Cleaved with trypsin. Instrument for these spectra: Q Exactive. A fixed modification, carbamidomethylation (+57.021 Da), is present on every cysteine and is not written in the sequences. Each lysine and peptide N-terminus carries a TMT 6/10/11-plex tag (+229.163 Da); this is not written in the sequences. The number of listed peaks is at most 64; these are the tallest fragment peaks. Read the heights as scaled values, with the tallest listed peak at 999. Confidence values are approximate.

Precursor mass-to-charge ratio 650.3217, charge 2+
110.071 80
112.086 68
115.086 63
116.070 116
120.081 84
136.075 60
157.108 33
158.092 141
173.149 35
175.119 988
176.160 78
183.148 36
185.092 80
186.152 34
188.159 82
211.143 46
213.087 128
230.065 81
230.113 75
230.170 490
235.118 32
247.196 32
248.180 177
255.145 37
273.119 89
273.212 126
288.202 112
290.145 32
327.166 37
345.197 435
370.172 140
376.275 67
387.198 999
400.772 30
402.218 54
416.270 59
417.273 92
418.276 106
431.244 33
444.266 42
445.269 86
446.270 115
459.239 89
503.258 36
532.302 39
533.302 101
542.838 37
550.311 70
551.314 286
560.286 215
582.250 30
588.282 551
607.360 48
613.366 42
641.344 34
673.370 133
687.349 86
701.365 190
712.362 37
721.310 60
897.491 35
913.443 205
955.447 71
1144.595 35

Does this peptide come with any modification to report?
None.

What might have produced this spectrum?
{"DGGELPDPDR": "almost certain"}

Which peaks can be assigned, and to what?
immonium R-17 = 112.09; y1-18 = 157.11; y1-17 = 158.09; y1 = 175.12; internal LP-28 = 183.15; internal PD-28 = 185.09; internal LP = 211.14; internal PD = 213.09; tag ion = 230.17; y2-17 = 273.12; y2 = 290.15; b1 = 345.20; y3-17 = 370.17; y3 = 387.20; b2 = 402.22; a3 = 431.24; b3 = 459.24; a4 = 560.29; y5-17 = 582.25; b4 = 588.28; a5 = 673.37; b5 = 701.37; y6 = 712.36; b7 = 913.44; y9 = 955.45

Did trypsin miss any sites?
Missed cleavages: none.

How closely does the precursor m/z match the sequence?
The calculated value is m/z 650.3226, and the resulting error is -1.3 ppm.